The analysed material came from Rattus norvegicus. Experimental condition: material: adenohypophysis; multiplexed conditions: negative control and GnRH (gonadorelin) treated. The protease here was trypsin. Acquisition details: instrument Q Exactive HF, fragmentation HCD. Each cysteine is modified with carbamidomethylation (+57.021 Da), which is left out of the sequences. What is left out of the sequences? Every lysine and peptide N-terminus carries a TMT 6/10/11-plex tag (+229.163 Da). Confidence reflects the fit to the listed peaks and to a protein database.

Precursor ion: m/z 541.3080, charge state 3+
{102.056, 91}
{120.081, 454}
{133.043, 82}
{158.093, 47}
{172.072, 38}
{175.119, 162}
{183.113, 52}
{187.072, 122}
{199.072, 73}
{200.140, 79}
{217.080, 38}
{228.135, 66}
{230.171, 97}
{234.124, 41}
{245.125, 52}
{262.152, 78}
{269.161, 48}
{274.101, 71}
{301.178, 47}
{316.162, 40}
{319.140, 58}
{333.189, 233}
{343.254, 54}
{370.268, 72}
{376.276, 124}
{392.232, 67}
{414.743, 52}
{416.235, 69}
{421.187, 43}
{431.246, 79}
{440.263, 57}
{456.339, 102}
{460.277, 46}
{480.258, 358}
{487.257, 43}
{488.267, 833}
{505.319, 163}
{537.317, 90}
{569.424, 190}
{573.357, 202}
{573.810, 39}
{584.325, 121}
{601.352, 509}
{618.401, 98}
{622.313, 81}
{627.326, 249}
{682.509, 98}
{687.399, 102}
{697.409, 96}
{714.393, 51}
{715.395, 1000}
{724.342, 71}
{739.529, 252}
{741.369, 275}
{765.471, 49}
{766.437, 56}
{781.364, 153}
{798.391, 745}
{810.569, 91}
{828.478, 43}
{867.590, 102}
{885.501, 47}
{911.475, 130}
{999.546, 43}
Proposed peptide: ADPALCFLEK
Reliability: good, 90%
Modified residues: only the fixed ones
Molecular formula: C68[13C]8H122N14[15N]2O20S
Matched intensity: 16%
Cleavages seen: 7 of 9
Residues whose order the peaks leave open: A1-D2, P3-A4
Peak identities: {"imm(E)": 102.06, "imm(F)": 120.08, "imm(C(cam))": 133.04, "intact tag": 230.17, "y1+": 376.28, "b2+": 416.24, "y2+": 505.32, "b4+": 584.33, "y3+": 618.40, "b5+": 697.41, "y4+": 765.47}